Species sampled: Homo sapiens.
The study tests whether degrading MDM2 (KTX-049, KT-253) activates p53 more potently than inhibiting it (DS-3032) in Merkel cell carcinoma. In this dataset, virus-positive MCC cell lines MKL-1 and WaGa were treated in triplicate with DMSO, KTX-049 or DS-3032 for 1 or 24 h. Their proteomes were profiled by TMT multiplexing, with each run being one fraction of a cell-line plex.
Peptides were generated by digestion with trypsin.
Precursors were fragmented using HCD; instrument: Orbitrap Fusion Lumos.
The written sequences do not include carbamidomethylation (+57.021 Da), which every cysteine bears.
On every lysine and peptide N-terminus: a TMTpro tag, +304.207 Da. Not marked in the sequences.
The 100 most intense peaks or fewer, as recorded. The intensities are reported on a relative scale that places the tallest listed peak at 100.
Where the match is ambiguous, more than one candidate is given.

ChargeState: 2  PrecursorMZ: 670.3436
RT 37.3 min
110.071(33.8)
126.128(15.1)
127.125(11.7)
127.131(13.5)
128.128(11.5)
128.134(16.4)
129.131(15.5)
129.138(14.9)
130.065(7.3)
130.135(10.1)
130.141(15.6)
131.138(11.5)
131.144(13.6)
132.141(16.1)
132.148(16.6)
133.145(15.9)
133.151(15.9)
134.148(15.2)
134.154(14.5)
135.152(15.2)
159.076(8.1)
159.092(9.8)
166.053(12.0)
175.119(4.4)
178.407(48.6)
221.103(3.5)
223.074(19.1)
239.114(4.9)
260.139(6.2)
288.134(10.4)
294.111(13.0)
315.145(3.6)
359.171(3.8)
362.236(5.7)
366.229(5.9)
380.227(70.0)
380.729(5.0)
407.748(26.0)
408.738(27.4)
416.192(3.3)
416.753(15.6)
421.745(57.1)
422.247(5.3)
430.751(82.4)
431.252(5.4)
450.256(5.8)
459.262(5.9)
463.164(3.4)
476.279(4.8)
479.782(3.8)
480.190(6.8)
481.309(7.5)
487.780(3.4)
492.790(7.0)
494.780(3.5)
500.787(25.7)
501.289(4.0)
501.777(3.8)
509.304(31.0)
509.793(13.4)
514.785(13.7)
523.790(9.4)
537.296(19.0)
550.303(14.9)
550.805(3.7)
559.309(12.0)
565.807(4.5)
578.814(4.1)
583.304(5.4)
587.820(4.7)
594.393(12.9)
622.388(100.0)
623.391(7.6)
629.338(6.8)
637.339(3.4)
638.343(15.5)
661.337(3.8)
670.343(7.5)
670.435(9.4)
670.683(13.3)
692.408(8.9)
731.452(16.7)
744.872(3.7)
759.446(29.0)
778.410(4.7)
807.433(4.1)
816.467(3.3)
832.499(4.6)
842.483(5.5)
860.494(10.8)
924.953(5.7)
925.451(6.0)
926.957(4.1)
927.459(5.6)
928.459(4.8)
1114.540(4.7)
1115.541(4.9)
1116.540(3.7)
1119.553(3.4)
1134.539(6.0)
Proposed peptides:
1) GFLHTWAGM(ox) (confident)
Modified residues: oxidation on M9 | Chemical formula: C56[13C]7H91N13[15N]2O15S | Monoisotopic mass: 1338.6715 Da | Matched intensity: 73% | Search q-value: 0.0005 | Source protein: WD repeat-containing protein 76 (WDR76, Q9H967) | Residues: 268-276 | Taxon: Homo sapiens | Cleavage: one end was not made by the enzyme | Residues whose order the peaks leave open: none
Labelled peaks:
ion	m/z
imm. H	110.071
tag reporter	126.128
tag reporter	127.125
tag reporter	127.131
tag reporter	128.128
tag reporter	128.134
tag reporter	129.131
tag reporter	129.138
tag reporter	130.135
tag reporter	130.141
tag reporter	131.138
tag reporter	131.144
tag reporter	132.141
tag reporter	132.148
tag reporter	133.145
tag reporter	133.151
tag reporter	134.148
tag reporter	134.154
tag reporter	135.152
y2-64	159.076
imm. W	159.092
y1	166.053
HT-18 internal	221.103
y2	223.074
HT internal	239.114
TW-28 internal	260.139
TW internal	288.134
y3	294.111
WAG internal	315.145
TWA internal	359.171
b1	362.236
b4(2+)	380.227
b4(2+) iso1	380.729
y7(2+)	416.192
b5-18(2+)	421.745
b5-18(2+) iso1	422.247
b5(2+)	430.751
b5(2+) iso1	431.252
y4	480.190
a2	481.309
b2	509.304
b6-18(2+)	514.785
b6(2+)	523.790
b7-18(2+)	550.303
b7-18(2+) iso1	550.805
b7(2+)	559.309
b8-18(2+)	578.814
b8(2+)	587.820
a3	594.393
b3	622.388
b3 iso1	623.391
prec-64(2+)	638.343
prec-18(2+)	661.337
prec(2+)	670.343
a4	731.452
b4	759.446
a5	832.499
b5-18	842.483
b5	860.494